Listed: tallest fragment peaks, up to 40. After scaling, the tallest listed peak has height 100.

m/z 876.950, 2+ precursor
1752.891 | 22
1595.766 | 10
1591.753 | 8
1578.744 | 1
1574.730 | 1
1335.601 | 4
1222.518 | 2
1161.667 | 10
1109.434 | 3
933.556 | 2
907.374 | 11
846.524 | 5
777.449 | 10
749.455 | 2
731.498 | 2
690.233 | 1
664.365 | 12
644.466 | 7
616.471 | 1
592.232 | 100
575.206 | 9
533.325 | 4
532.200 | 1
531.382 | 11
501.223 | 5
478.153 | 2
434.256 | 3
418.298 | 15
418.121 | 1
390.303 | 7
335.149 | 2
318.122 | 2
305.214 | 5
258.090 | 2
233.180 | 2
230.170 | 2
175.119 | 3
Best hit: [+304.2071]-ILISDSLDPC[+57.0215]C[+57.0215]R
Est. probability: 0.99
Calculated monoisotopic mass: 1751.8871 Da; Share of listed intensity explained: 79%; Backbone bonds with an ion: 9 of 11; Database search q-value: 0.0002; Protein match: D-3-phosphoglycerate dehydrogenase (Phgdh, O08651); Residues: 9-20; Protein's organism: Rattus norvegicus
Fragment ions: y1 175.119, int. PC[+57.0215] 258.090, whole tag 305.214, y2-NH3 318.122, y2 335.149, a1 390.303, int. PC[+57.0215]C[+57.0215] 418.121, b1 418.298, y3-NH3 478.153, b2 531.382, y4-NH3 575.206, y4 592.232, a3 616.471, b3 644.466, y5-NH3 690.233, b4 731.498, b5 846.524, y7 907.374, b6 933.556, y9 1109.434, b8 1161.667, y10 1222.518, y11 1335.601, parent 1752.891

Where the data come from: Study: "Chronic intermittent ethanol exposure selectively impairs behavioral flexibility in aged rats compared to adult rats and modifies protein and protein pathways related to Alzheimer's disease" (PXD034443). The sample under study is from Rattus norvegicus. Recorded for this sample: material: hippocampus; time: aged (70 weeks old at start); tmt mix: ethanol gavage and water gavage rats; fraction: 17. The proteins had been digested by trypsin. Instrument of acquisition: Q Exactive HF.